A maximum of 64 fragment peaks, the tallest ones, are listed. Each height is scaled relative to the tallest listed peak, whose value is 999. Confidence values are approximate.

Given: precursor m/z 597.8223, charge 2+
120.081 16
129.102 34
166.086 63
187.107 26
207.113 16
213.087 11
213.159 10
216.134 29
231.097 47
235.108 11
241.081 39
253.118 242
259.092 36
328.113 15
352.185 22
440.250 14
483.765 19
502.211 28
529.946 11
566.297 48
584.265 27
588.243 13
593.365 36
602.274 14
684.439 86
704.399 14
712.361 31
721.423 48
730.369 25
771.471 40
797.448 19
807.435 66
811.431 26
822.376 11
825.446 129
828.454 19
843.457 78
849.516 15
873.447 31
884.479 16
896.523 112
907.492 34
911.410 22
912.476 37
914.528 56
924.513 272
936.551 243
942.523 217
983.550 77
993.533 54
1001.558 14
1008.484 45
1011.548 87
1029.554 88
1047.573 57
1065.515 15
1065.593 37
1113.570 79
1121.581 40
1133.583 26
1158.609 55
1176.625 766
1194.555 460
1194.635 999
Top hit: EESKQKLVSF, very high, 99%
Modifications: none | Chemical formula: C53H87N13O18 | Error: +0.7 ppm | Bond coverage: 9 of 9 | From protein: BRCA1-associated RING domain protein 1 (BARD1, Q99728) | Protein's organism: Homo sapiens | Observed mass: 1193.630 Da
Explained peaks:
precursor 1194.635
b(8)-H2O 924.513
y(8) 936.551
y(2) 253.118
b(8) 942.523
b(7)-H2O 825.446
b(9) 1029.554
b(9)-H2O 1011.548
b(7) 843.457
y(1) 166.086
y(9)-H2O 1047.573
a(8) 914.528
y(6) 721.423
a(2) 231.097
b(2)-H2O 241.081
y(9) 1065.593
b(2) 259.092
y(5) 593.365
b(6)-H2O 712.361
b(5)-H2O 584.265
b(6) 730.369
y(3) 352.185
imm F 120.081
y(7) 849.516
b(3)-H2O 328.113
b(5) 602.274
y(6)-NH3 704.399
a(9) 1001.558
y(2)-H2O 235.108

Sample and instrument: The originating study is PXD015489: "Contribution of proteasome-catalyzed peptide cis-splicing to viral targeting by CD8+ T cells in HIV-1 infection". The sample under study is from Homo sapiens. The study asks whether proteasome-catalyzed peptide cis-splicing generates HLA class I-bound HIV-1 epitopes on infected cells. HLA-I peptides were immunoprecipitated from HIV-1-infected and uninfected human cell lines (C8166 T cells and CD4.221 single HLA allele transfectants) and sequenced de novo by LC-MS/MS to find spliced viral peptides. The sample: strain: C8166; material: T cell line cells; treatment: HIV-1 IIIB infection; extract: HLA class I-bound peptides (W6/32 immunoprecipitation). Protease: none. Recorded on Orbitrap Fusion Lumos.